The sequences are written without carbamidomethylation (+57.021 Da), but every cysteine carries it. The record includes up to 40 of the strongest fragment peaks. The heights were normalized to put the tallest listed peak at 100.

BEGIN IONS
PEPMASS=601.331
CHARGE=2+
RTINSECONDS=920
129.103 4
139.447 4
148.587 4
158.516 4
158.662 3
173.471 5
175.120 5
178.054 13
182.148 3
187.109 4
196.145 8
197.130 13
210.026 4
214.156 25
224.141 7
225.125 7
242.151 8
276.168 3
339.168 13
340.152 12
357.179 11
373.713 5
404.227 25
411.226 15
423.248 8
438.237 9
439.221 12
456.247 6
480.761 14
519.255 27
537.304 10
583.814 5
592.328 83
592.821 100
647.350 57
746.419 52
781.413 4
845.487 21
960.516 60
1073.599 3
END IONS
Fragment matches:
175.12	y1
276.17	y2
404.23	y3
519.26	y4
647.35	y5
746.42	y6
373.71	y6++
845.49	y7
423.25	y7++
960.52	y8
480.76	y8++
1073.60	y9
537.30	y9++
242.15	b2
357.18	b3
456.25	b4
224.14	b2-H2O
225.13	b2-NH3
339.17	b3-H2O
340.15	b3-NH3
438.24	b4-H2O
439.22	b4-NH3
781.41	b7-NH3
214.16	a2
592.33	prec-H2O++
592.82	prec-NH3++
Sequences that fit:
1) QLDVVKDQTR [0.99]
Modifications: none | Elemental formula: C50H88N16O18 | Monoisotopic mass: 1200.6463 Da | Matched intensity: 87% | Cleavages seen: 9 of 9 | From protein: Homoserine dehydrogenase (hom, Q1Q4Z4) | Protein positions: 416-425 | Species: Kuenenia stuttgartiensis | Neutral mass: 1200.647 Da

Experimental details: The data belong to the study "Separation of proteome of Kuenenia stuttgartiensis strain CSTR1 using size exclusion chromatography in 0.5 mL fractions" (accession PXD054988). Organism: Candidatus Kuenenia stuttgartensis. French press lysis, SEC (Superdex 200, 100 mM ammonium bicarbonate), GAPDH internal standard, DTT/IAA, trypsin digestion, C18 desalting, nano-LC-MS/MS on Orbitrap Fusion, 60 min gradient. Sample conditions: run type: fraction series; strain: CSTR1; material: cell extract; extract: size exclusion fraction F18 (0.5 mL); fraction: F18. Digestion was done with trypsin. The mass spectrometer used was Orbitrap Fusion, with HCD as the fragmentation method.